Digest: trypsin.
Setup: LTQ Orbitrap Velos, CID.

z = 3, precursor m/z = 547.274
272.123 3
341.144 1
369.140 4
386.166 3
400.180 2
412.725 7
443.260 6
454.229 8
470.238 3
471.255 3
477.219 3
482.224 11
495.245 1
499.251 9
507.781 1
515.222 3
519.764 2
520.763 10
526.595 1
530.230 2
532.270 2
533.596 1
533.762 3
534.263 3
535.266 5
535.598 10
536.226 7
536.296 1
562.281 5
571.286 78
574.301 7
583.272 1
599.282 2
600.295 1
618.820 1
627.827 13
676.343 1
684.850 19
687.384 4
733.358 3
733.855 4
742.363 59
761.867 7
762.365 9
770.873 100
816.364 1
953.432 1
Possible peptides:
#1 VGDNITTDHIMPAGAK: very high, 99%
Modified residues: none
Theoretical neutral mass: 1638.8036 Da
Bond coverage: 11 of 15
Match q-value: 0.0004
Order not shown by the fragments: P12-K16
Matched peaks:
272.12: b3
369.14: b4-NH3
386.17: b4
400.18: GDNI internal
412.73: y8(2+)
443.26: y5
470.24: y9(2+)
471.26: a5
477.22: b9(2+)
482.22: b5-NH3
495.25: y14(3+)
499.25: b5
520.76: y10(2+)
533.76: b10(2+)
534.26: b10(2+) M+1
562.28: y11-H2O(2+)
571.29: y11(2+)
574.30: y6
583.27: b6-NH3
599.28: b11(2+)
600.30: b6
618.82: y12-H2O(2+)
627.83: y12(2+)
676.34: y13-NH3(2+)
684.85: y13(2+)
687.38: y7
733.36: y14-H2O(2+)
733.86: y14-NH3(2+)
742.36: y14(2+)
761.87: y15-H2O(2+)
762.37: y15-NH3(2+)
770.87: y15(2+)
816.36: b8
953.43: b9